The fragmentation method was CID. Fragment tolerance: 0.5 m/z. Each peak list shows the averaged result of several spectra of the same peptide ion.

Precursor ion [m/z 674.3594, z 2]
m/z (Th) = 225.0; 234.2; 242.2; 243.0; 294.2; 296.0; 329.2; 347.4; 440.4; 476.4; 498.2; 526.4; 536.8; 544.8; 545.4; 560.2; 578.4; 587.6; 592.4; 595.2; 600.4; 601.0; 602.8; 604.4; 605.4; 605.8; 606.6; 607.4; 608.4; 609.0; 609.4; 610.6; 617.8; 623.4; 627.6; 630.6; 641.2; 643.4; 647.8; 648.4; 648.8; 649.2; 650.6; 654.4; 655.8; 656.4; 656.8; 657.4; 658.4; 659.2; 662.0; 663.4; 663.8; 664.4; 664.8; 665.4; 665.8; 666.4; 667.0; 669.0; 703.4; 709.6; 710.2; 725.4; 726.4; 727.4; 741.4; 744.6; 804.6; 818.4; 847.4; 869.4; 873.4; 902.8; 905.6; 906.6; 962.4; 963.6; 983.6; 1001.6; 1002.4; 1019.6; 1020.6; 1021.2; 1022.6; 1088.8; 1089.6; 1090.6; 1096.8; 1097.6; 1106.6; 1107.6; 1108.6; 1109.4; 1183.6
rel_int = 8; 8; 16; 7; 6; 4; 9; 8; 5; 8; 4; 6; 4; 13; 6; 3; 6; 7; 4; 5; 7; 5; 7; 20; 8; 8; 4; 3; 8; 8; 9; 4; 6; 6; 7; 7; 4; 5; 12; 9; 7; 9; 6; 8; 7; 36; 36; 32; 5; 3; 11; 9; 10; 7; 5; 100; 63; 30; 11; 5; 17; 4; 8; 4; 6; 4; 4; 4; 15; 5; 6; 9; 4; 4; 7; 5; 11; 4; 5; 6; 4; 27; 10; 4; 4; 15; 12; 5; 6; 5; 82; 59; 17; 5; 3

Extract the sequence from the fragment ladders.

With a charge of 2+, the precursor at m/z 674.3594 amounts to 1346.704 Da as a neutral molecule.

y series, C-terminal end first, starting from the mass of water plus a proton (19.018):
y2 234.2: +215.2 = a mass that would fit K/Q + S, or N + T
y3 347.4: +113.2 = L/I
y4 476.4: +129.0 = E
y5 604.4: +128.0 = K/Q
y6 703.4: +99.0 = V
y7 804.6: +101.2 = T
y8 905.6: +101.0 = T
y(n) 1019.6: +114.0 = a gap consistent with N, or G + G
y(n) 1106.6: +87.0 = S
What is left from the last y ion to MH+: 241.1 = a mass that would fit K/Q + L/I

b ions read from the N-terminal end; the starting point is a proton (1.007):
b2 242.2: +241.2 = a mass that would fit K/Q + L/I
b3 329.2: +87.0 = S

Result: {241.2}S{114.0}TTV(K/Q)EL{215.2}, incomplete where a mass is shown. L stands for leucine or isoleucine, which have the same mass.

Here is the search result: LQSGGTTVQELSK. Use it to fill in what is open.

The gap of 241.2 is LQ, calculated 241.143.
The gap of 114.0 is GG, calculated 114.043.
The gap of 215.2 is SK, calculated 215.127.
Calculated mass 1346.704 Da; observed 1346.704 Da.

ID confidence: 0.99
Annotated peaks:
ion	m/z
y2	234.2
y3	347.4
y4	476.4
y5	604.4
y6	703.4
y7	804.6
y8	905.6
y10	1019.6
y11	1106.6
b2	242.2
b3	329.2
y11-H2O^2	544.8
b6-H2O	526.4
b8-H2O	726.4
b10-H2O	983.6
b12-H2O	1183.6
parent-H2O^2	665.4
y5+i	605.4
y10+i	1020.6
y11+i	1107.6